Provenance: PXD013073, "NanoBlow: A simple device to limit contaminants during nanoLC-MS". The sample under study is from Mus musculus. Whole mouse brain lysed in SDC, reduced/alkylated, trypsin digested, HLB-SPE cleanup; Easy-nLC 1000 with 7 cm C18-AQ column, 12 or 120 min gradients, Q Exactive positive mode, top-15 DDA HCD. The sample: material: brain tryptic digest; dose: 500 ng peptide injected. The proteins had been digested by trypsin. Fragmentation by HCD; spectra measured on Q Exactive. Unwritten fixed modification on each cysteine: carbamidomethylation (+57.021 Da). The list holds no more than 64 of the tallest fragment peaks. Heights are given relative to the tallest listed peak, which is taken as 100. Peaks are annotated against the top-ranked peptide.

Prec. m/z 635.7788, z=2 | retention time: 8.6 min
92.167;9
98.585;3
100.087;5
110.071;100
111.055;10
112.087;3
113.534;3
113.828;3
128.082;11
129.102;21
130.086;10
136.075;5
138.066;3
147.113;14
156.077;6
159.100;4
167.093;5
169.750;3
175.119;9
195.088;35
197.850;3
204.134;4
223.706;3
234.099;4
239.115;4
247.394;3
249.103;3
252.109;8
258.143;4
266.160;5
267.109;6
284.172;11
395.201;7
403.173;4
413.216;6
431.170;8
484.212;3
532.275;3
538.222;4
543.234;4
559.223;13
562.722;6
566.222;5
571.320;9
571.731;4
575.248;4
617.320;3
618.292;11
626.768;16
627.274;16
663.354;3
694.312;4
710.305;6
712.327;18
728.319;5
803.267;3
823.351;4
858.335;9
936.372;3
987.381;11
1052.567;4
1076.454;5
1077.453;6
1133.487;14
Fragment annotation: no ion series assigned
First choice: not identified